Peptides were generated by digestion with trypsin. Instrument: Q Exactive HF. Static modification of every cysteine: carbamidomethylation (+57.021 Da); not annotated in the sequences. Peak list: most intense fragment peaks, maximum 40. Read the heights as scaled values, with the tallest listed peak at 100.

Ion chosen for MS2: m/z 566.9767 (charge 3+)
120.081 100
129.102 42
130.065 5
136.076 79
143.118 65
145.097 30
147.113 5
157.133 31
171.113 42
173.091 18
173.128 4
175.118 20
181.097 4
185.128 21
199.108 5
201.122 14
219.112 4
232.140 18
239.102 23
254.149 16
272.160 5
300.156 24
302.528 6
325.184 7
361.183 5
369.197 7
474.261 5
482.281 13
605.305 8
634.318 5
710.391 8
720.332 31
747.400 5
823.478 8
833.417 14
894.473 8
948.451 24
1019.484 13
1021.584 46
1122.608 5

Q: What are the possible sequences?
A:
* AVTAFSTPTLDLLHGR: high

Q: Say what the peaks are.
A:
175.118 y1
232.140 y2
369.197 y3
482.281 y4
710.391 y6
823.478 y7
1021.584 y9
1122.608 y10
171.113 b2
272.160 b3
254.149 b3-18
325.184 b4-18
143.118 a2
145.097 int(TA-28)
173.091 int(TA)
173.128 int(VT-28)
181.097 int(TP-18)
199.108 int(TP)
201.122 int(VT)
219.112 int(AF)
300.156 int(TPT)
120.081 imm F

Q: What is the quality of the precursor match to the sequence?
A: The error is -1.1 ppm, given a calculated m/z of 566.9773.

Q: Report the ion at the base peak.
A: Ion imm F is the peak at m/z 120.081: the immonium ion of phenylalanine.

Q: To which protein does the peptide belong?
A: DUF3375 domain-containing protein (PWF71_09255, A0AAJ5SFZ4, Microbacterium maritypicum), residues 13 to 28; the same sequence is also encoded elsewhere (other genes: 2).